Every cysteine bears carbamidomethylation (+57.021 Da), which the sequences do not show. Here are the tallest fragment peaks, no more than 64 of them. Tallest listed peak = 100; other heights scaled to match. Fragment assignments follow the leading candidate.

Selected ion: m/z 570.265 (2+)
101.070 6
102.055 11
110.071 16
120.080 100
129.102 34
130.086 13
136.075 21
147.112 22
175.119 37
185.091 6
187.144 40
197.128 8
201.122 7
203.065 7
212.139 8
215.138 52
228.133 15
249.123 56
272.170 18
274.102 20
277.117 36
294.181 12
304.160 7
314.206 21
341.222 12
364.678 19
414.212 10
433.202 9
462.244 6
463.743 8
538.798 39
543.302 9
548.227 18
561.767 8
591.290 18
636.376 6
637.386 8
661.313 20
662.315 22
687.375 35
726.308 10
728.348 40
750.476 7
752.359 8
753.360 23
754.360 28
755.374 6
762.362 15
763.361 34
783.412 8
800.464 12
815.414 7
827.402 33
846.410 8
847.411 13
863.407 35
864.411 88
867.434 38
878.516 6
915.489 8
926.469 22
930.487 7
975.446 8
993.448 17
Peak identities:
102.055,imm. E
120.080,imm. F
175.119,y1
249.123,a2
277.117,b2
304.160,y2
433.202,y3
548.227,y4
661.313,y5
762.362,y6
863.407,y7
Best hit: FETTIDEER
P(correct): 0.99
Formula: C48H74N12O20 | Monoisotopic mass: 1138.5142 Da | Share of listed intensity explained: 26% | Bonds covered: 7 of 8 | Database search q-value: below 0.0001 | Measured neutral mass: 1138.515 Da | Order not shown by the fragments: F1-E2
Probably co-isolated: TLVVHEVMGR (2+, m/z 570.81): b2 215.138, b3 314.206, y4 462.244, y5 591.290, y6 728.348

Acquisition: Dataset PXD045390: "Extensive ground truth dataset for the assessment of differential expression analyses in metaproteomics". The digesting enzyme was trypsin. Note that the data were acquired on Orbitrap Exploris 480 with HCD fragmentation.